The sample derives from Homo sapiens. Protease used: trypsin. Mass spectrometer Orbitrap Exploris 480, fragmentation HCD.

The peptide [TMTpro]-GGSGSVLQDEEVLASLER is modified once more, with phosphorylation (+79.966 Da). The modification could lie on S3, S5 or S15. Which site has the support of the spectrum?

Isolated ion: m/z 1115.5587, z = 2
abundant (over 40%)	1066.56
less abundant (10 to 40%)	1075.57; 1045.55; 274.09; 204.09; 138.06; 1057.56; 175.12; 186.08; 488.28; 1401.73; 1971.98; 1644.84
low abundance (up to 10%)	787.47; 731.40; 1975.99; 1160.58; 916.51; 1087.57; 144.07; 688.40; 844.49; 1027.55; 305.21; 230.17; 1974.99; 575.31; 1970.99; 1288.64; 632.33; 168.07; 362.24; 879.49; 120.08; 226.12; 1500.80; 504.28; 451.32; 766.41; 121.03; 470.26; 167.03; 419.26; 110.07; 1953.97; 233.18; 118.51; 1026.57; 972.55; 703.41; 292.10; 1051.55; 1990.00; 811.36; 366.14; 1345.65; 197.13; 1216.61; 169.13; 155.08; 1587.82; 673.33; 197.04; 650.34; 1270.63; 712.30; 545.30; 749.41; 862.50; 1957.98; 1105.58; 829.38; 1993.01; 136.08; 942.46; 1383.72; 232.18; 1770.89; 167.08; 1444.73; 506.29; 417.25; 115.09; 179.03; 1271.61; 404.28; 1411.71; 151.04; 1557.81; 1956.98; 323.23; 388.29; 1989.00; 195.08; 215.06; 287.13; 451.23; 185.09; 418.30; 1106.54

With the modification at S3, the peptide reads [TMTpro]-GGS[Phospho]GSVLQDEEVLASLER. Ion evidence (y14 at 1587.82 and y15 at 1644.84) fits S3, not S5. The observation of y9 at 1045.55, y12 at 1401.73 and y15 at 1644.84 is consistent with S3 and inconsistent with S15.

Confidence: probable
Peak annotations: 175.12 -> y1; 417.25 -> y3; 504.28 -> y4; 575.31 -> y5; 688.40 -> y6; 787.47 -> y7; 916.51 -> y8; 1045.55 -> y9; 1160.58 -> y10; 1288.64 -> y11; 1401.73 -> y12; 1500.80 -> y13; 1587.82 -> y14; 1644.84 -> y15; 362.24 -> b1; 419.26 -> b2; 829.38 -> b6; 942.46 -> b7; 287.13 -> y2-NH3; 1027.55 -> y9-H2O; 1270.63 -> y11-H2O; 1271.61 -> y11-NH3; 1383.72 -> y12-H2O; 1770.89 -> y17-H3PO4; 488.28 -> b3-H3PO4; 545.30 -> b4-H3PO4; 632.33 -> b5-H3PO4; 712.30 -> b5-H2O; 731.40 -> b6-H3PO4; 844.49 -> b7-H3PO4; 972.55 -> b8-H3PO4; 1087.57 -> b9-H3PO4; 1216.61 -> b10-H3PO4; 1345.65 -> b11-H3PO4; 1444.73 -> b12-H3PO4; 1557.81 -> b13-H3PO4; 1066.56 -> p-H3PO4 2+; 1106.54 -> p-H2O 2+; 305.21 -> tag ion